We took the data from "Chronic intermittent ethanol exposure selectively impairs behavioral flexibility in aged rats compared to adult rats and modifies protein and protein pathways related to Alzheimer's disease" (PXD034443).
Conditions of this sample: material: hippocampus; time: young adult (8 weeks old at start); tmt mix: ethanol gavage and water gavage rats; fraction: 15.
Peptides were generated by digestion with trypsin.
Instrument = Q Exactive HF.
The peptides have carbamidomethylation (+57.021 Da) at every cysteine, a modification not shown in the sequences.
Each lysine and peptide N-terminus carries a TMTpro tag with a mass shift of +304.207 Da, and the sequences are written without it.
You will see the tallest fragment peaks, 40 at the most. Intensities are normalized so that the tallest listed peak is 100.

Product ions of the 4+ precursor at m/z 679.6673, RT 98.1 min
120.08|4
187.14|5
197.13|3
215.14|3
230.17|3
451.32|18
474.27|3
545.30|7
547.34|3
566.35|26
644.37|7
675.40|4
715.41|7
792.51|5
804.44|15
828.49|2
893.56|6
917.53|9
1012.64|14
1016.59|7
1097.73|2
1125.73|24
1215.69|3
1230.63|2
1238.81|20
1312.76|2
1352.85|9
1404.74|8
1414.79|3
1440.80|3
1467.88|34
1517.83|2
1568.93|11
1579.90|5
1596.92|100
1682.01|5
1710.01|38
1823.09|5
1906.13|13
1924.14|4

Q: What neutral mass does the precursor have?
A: Take the m/z, subtract 1.00728, multiply what remains by 4, and you get 2714.640 Da.

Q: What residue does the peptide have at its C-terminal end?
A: K, lysine.

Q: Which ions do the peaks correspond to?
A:
y1 +K: 451.32
y2 +D: 566.35
y4 +IL: 792.51
y5 +T: 893.56
b3 +KFQ: 1012.64
b4 +I: 1125.73
b5 +L: 1238.81
b6 +N: 1352.85
b7 +D: 1467.88
b8 +E: 1596.92
b9 +I: 1710.01
b10 +I: 1823.09
b11 +T: 1924.14
b8-NH3: 1579.90
b11-H2O: 1906.13
a4: 1097.73
a8: 1568.93
a9: 1682.01
internal-IT-CO: 187.14
internal-IT-H2O: 197.13
internal-IT: 215.14
imm(F): 120.08

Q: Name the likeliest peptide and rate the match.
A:
* KFQILNDEIITILDK (confidence 99%)

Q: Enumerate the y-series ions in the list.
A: y1, y2, y4 and y5.

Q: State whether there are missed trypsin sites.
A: 1 altogether: after K1.

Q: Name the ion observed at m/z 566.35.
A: For m/z 566.35, the assignment is y2: the last 2 residues (DK), charge 1+.